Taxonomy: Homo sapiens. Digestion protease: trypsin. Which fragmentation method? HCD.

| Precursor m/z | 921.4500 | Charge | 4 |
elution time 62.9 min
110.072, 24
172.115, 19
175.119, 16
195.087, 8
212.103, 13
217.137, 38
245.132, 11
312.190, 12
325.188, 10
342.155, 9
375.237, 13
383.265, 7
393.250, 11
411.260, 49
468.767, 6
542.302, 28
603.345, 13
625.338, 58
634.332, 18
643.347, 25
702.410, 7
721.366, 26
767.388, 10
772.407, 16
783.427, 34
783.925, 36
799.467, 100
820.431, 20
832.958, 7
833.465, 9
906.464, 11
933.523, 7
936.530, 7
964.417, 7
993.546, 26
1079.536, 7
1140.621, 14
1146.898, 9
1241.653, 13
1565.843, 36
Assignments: 175.119 = y1 +R, 375.237 = y3 +SL, 603.345 = y5 +VE, 702.410 = y6 +V, 799.467 = y7 +P, 936.530 = y8 +H, 468.767 = y8++, 993.546 = y9 +G, 1140.621 = y10 +F, 1241.653 = y11 +T, 1565.843 = y14 +PNI, 783.427 = y14++, 832.958 = y15++ +V, 245.132 = b2 +ML, 217.137 = a2, 195.087 = internal GH, 212.103 = internal PN, 325.188 = internal PNI, 342.155 = internal GHF, 110.072 = Imm-H, 783.925 = y14++ 13C, 833.465 = y15++ 13C
Suggested sequence: MLDSGADYLHLDVMDGHFVPNITFGHPVVESLR isolated at M+1
Confidence: 0.90
Runners-up: none close
Modified residues: none
Formula: C165H249N43O49S2
Calculated mass: 3680.7756 Da
Share of listed intensity explained: 57%
Bond coverage: 12 of 32
Observed mass: 3681.771 Da (M+1 peak)